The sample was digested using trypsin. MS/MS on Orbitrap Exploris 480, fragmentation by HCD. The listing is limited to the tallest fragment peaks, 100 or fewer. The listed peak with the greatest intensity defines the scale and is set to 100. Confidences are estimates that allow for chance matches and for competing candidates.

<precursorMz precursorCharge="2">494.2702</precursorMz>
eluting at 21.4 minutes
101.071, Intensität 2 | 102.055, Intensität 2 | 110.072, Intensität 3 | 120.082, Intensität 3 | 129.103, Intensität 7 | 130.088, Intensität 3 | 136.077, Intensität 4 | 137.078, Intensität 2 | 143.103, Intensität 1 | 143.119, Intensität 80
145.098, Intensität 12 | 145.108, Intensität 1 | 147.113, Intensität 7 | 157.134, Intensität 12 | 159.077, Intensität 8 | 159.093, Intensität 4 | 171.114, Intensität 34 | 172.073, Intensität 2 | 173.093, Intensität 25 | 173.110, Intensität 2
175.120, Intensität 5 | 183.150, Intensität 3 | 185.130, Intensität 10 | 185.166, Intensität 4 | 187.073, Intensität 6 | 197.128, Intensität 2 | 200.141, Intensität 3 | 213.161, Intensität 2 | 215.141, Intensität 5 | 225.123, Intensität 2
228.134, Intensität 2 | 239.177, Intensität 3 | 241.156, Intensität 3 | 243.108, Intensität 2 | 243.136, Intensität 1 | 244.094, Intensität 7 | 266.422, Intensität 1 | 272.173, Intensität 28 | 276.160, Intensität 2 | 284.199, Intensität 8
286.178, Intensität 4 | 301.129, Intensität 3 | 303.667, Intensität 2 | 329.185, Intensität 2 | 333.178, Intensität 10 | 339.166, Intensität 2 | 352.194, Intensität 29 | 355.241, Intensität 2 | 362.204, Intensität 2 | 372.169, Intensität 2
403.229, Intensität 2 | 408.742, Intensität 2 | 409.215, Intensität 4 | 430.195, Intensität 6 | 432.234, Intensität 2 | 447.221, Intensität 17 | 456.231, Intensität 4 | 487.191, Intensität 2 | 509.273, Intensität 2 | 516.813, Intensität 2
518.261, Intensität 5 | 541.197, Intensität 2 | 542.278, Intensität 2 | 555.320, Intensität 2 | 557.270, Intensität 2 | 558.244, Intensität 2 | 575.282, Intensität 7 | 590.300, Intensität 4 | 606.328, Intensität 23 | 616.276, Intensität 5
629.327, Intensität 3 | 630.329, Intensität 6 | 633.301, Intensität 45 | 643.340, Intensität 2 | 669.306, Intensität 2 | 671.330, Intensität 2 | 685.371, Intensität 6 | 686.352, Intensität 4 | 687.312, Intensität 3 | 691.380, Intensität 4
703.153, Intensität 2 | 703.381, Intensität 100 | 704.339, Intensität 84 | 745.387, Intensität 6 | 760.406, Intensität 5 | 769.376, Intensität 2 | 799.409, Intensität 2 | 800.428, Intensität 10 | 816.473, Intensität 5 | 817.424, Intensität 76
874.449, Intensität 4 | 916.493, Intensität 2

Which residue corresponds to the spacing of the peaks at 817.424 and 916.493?
A residue mass of 99.068, that of valine (V), matches the observed gap of 99.069.

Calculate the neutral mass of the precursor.
Subtract 1.00728 from the m/z and multiply the result by 2: 986.526 Da.

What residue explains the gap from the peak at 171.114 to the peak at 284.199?
The spacing comes out at 113.085. That corresponds to leucine or isoleucine (L/I), residue mass 113.084.

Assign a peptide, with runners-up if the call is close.
1. AVIAWNGEK | 99%

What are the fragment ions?
147.11 y1, 276.16 y2, 333.18 y3, 447.22 y4, 633.30 y5, 704.34 y6, 817.42 y7, 409.22 y7²⁺, 916.49 y8, 171.11 b2, 284.20 b3, 129.10 y1-H2O, 130.09 y1-NH3, 430.20 y4-NH3, 616.28 y5-NH3, 687.31 y6-NH3, 799.41 y7-H2O, 143.12 a2, 157.13 internal IA-CO, 159.08 internal GE-CO, 172.07 internal NG, 185.13 internal IA, 185.17 internal VI-CO, 187.07 internal GE, 213.16 internal VI, 301.13 internal WN, 372.17 internal AWN, 102.06 Imm-E, 159.09 Imm-W
Probably mixed in: TAIPPFNTK (2+, m/z 494.78): 173.09 b2, 286.18 b3, 362.20 y3, 509.27 y4, 606.33 y5, 703.38 y6